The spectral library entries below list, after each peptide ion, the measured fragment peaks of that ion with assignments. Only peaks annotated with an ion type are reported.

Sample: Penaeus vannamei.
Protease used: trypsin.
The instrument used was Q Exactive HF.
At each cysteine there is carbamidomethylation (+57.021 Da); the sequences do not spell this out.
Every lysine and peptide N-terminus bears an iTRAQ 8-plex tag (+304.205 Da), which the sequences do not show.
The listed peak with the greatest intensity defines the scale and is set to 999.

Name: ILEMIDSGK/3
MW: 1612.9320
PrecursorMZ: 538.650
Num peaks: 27
102.055 74 imm. E
104.053 317 imm. M
145.060 30 SG internal
175.071 60 DS-CO internal
201.124 29 ID-CO internal
203.066 44 DS internal
217.136 87 MI-CO internal
229.117 77 ID internal
243.134 66 LE internal
245.130 40 MI internal
305.209 167 intact tag
360.158 43 MID internal
390.298 64 a1
418.293 522 b1
451.315 228 y1
503.385 28 a2
508.336 328 y2
531.378 269 b2
595.369 277 y3
632.426 60 a3
660.420 999 b3
692.383 87 y4-H2O
710.396 384 y4
763.467 64 a4
791.461 413 b4
823.482 49 y5
1019.577 31 b6
Reliability: confident